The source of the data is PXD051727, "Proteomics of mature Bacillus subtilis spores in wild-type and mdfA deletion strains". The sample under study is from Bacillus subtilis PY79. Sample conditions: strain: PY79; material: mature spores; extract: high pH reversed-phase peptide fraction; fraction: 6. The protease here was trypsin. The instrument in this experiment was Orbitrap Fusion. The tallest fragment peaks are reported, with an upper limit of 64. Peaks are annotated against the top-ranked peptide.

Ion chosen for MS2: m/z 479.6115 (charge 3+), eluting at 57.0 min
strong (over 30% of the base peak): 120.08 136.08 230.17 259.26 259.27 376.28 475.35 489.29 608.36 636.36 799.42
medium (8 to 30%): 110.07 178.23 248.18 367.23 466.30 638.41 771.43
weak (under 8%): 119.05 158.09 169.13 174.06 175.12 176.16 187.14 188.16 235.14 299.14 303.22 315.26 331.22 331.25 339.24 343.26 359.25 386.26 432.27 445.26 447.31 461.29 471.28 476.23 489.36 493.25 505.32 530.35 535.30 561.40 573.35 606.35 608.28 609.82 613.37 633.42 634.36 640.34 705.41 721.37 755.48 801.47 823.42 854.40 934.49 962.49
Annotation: 136.08: Y immonium | 376.28: y1 | 636.36: b4 | 475.35: y2 | 608.36: a4 | 489.29: b3 | 230.17: whole tag | 799.42: b5 | 120.08: F immonium | 638.41: y3 | 771.43: a5 | 331.22: b1 | 432.27: b2 | 962.49: b6 | 461.29: a3 | 934.49: a6 | 801.47: y4 | 471.28: b3-H2O | 303.22: a1 | 359.25: y1-NH3
Match: [TMT6plex]-TTGFYYVK[TMT6plex]
Est. probability: 99%
PTMs: a TMT 6/10/11-plex tag on the N-terminus and a TMT 6/10/11-plex tag on K8; Bonds covered: 7 of 7; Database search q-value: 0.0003; Measured neutral mass: 1435.813 Da; Residues whose order the peaks leave open: none